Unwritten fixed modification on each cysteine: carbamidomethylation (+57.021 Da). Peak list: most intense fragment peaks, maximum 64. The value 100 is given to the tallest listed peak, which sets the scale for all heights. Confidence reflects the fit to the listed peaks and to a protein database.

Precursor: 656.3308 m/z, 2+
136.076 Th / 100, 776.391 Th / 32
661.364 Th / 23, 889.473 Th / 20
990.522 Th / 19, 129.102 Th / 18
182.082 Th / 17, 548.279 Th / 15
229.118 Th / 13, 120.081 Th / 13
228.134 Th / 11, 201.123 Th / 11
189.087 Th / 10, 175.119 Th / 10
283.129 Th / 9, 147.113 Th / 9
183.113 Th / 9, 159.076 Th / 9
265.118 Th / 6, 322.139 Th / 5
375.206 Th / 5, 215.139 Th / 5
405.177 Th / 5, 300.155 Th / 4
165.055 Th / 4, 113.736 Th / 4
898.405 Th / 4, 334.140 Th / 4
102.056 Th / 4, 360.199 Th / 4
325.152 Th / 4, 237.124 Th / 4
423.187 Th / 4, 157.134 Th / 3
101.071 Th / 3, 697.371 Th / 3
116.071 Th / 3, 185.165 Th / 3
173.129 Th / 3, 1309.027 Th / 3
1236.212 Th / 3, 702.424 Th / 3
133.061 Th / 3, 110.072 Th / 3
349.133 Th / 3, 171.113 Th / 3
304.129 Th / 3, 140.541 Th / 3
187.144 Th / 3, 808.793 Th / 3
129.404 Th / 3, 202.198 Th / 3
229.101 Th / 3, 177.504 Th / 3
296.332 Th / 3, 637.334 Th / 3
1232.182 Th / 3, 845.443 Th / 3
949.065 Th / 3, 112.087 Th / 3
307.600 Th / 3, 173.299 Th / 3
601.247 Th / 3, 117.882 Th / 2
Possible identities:
1. TGYTLDITSGQR [secure, 99%]
Mods: none
Mass error: +0.3 ppm
Explained intensity: 61%
Bonds covered: 8 of 11
Residues whose order the peaks leave open: T1-G2, T8-S9, G10-Q11
Fragment assignments:
| m/z | ion |
|---|---|
| 101.071 | immonium Q |
| 112.087 | immonium R-NH3 |
| 136.076 | immonium Y |
| 159.076 | b2 |
| 175.119 | y1 |
| 187.144 | int. TL-CO |
| 189.087 | int. TS |
| 201.123 | int. LD-CO |
| 215.139 | int. TL |
| 229.118 | int. LD |
| 237.124 | int. YT-CO |
| 265.118 | int. YT |
| 304.129 | b3-H2O |
| 322.139 | b3 |
| 360.199 | y3 |
| 405.177 | b4-H2O |
| 423.187 | b4 |
| 548.279 | y5 |
| 661.364 | y6 |
| 776.391 | y7 |
| 889.473 | y8 |
| 990.522 | y9 |

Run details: Enzyme: trypsin. MS instrument: Q Exactive.